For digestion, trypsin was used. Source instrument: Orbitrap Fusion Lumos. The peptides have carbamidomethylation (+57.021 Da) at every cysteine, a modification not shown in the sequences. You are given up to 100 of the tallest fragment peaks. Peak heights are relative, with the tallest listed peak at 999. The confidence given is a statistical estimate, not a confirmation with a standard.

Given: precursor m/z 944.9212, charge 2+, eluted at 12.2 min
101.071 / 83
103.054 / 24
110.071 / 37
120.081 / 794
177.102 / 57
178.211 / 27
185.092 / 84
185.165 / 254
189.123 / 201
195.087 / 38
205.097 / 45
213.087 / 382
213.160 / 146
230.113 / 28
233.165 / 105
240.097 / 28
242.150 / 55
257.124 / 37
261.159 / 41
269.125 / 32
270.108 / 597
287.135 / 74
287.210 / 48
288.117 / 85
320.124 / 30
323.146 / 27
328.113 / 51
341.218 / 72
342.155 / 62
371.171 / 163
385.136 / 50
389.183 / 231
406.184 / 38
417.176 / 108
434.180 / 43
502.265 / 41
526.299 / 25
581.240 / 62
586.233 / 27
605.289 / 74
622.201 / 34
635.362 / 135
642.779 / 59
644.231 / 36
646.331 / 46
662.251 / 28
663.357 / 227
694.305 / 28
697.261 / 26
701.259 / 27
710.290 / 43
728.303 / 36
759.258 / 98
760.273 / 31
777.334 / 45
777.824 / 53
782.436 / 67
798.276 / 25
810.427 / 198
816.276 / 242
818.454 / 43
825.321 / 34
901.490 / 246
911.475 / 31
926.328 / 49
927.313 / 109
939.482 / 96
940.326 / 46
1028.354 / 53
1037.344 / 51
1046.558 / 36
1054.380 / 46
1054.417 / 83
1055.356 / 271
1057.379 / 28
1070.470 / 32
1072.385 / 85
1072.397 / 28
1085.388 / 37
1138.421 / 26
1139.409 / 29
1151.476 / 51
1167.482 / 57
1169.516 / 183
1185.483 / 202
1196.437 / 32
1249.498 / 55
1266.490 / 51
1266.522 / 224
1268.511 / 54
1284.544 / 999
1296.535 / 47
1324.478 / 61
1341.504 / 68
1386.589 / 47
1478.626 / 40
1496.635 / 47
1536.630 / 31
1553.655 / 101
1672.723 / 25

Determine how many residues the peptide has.
Residue count: 17.

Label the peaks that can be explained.
189.123	y2
605.289	y6
213.160	b2
341.218	b3
526.299	b5
663.357	b6
810.427	b7
1169.516	b10
1284.544	b11
642.779	b11(2+)
1496.635	b13
1553.655	b14
777.334	b14(2+)
646.331	b6-NH3
1478.626	b13-H2O
1536.630	b14-NH3
185.165	a2
635.362	a6
782.436	a7
177.102	internal GF-CO
185.092	internal DP-CO
195.087	internal GH
205.097	internal GF
213.087	internal DP
233.165	internal FL-CO
242.150	internal LQ
257.124	internal QQ
261.159	internal FL
270.108	internal PDG
320.124	internal DGF
323.146	internal QGH
328.113	internal DDP
342.155	internal GHF
385.136	internal DPDG
417.176	internal PDGF
101.071	imm Q
110.071	imm H
120.081	imm F

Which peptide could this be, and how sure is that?
1. VLQQGHFEDDDPDGFLG: firm, 99%

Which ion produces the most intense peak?
The annotation at m/z 1284.544 is b11, which stands for the first 11 residues (VLQQGHFEDDD), charge 1+.